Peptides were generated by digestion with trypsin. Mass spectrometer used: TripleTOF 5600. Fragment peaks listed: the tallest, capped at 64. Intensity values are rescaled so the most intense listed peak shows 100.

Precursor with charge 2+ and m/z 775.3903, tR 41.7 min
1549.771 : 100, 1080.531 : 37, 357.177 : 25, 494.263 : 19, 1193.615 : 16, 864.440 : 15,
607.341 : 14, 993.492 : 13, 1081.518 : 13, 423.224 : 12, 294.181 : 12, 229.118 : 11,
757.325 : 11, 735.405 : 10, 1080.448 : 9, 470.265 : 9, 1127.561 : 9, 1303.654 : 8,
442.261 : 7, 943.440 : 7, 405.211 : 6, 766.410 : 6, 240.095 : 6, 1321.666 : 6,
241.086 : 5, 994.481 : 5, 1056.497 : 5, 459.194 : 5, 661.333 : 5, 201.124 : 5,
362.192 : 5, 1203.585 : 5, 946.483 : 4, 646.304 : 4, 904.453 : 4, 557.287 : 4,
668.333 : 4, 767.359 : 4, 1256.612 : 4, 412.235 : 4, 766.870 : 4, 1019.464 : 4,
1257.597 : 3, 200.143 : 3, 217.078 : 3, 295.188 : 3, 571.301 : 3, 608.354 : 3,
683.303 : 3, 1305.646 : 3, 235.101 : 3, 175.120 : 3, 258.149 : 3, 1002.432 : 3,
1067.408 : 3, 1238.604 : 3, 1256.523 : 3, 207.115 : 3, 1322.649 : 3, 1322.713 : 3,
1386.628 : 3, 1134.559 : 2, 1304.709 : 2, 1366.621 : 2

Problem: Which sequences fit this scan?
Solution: VEQLSEEQIAEFK (firm)

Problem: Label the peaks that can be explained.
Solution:
201.124 a2
229.118 b2
294.181 y2
357.177 b3
405.211 y3-18
423.224 y3
470.265 b4
494.263 y4
557.287 b5
607.341 y5
661.333 y11^2+
668.333 b6-18
735.405 y6
766.870 precursor-17^2+
864.440 y7
943.440 b8
993.492 y8
1080.531 y9
1127.561 b10
1193.615 y10
1238.604 b11-18
1256.612 b11
1303.654 y11-18
1321.666 y11
1386.628 b12-17
1549.771 precursor

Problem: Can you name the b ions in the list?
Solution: b2, b3, b4, b5, b8, b10 and b11.

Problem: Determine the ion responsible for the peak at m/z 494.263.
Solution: m/z: 494.263 | Ion: y4 | Description: the last 4 residues (AEFK), charge 1+

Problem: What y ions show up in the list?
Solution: y2, y3, y4, y5, y6, y7, y8, y9, y10 and y11.

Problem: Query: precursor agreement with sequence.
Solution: We calculate m/z 775.3909, so the error is -0.7 ppm.